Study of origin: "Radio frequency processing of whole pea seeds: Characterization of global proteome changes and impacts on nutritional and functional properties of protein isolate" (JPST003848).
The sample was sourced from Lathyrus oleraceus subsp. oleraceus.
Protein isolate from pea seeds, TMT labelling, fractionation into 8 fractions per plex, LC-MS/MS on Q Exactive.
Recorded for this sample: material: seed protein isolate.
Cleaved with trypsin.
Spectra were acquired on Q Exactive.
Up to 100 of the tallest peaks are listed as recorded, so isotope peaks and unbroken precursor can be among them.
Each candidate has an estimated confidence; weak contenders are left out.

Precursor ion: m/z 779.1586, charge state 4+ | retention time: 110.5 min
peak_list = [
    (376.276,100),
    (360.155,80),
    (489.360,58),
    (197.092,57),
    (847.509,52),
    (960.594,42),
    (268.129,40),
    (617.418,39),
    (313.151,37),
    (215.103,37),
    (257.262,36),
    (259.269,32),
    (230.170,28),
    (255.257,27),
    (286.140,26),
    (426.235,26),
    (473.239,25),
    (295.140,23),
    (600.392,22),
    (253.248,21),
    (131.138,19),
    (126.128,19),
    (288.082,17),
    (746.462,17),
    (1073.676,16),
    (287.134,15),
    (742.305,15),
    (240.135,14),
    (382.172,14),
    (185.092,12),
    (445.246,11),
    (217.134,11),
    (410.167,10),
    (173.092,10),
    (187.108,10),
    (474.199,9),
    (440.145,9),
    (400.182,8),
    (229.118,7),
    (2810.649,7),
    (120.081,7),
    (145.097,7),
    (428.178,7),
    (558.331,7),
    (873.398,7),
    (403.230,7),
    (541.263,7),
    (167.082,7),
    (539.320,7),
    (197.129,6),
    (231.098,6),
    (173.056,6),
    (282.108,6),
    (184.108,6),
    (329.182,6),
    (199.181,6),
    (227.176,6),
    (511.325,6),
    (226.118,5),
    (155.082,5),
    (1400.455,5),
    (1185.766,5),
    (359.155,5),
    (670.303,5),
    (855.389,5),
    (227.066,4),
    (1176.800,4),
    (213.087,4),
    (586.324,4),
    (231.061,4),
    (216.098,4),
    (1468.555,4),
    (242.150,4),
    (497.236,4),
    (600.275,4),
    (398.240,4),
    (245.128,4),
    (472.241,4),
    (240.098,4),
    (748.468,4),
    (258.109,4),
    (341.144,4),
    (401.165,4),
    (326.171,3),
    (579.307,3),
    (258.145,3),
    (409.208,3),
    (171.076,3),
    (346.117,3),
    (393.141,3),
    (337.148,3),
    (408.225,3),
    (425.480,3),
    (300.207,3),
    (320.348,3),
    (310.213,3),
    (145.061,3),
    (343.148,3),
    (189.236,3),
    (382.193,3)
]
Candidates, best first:
  (ac)-ATANPFDLLGDDVEDPSQLILTEQLK(tmt) (90%)
Mods: acetylation on the N-terminus and a TMT 6/10/11-plex tag on K26
Formula: C135[13C]4H222N31[15N]O48
Precursor mass error: +1.1 ppm
From protein: Hyaluronan/mRNA-binding protein domain-containing protein (KIW84_033284, A0A9D4XWH1)
Position in protein: 2-27
Taxon: Pisum sativum
Assignments:
m/z 376.276: y1 +K(tmt)
m/z 489.360: y2 +L
m/z 617.418: y3 +Q
m/z 746.462: y4 +E
m/z 847.509: y5 +T
m/z 960.594: y6 +L
m/z 1073.676: y7 +I
m/z 215.103: b2 +(ac)-AT
m/z 286.140: b3 +A
m/z 400.182: b4 +N
m/z 497.236: b5 +P
m/z 600.392: y3-NH3
m/z 197.092: b2-H2O
m/z 268.129: b3-H2O
m/z 382.172: b4-H2O
m/z 742.305: b7-NH3
m/z 855.389: b8-NH3
m/z 187.108: a2
m/z 258.145: a3
m/z 145.061: int. GD-CO
m/z 145.097: int. TA-CO
m/z 155.082: int. TA-H2O
m/z 167.082: int. PS-H2O
m/z 173.056: int. GD
m/z 173.092: int. TA
m/z 185.092: int. PS
m/z 199.181: int. LL-CO
m/z 213.087: int. DP
m/z 216.098: int. SQ
m/z 217.134: int. PF-CO
m/z 227.176: int. LL
m/z 229.118: int. DL
m/z 231.061: int. DD
m/z 231.098: int. TE
m/z 240.098: int. EQ-H2O
m/z 242.150: int. QL
m/z 245.128: int. PF
m/z 258.109: int. EQ
m/z 287.134: int. TAN
m/z 288.082: int. GDD
m/z 295.140: int. PSQ-H2O
m/z 313.151: int. PSQ
m/z 329.182: int. SQL
m/z 341.144: int. TEQ-H2O
m/z 359.155: int. TEQ
m/z 360.155: int. PFD
m/z 401.165: int. LGDD
m/z 426.235: int. PSQL
m/z 428.178: int. DPSQ
m/z 472.241: int. LTEQ
m/z 473.239: int. PFDL
m/z 474.199: int. NPFD
m/z 539.320: int. PSQLI
m/z 586.324: int. PFDLL
m/z 120.081: F immonium
m/z 230.170: intact tag
m/z 126.128: reporter ion
m/z 131.138: reporter ion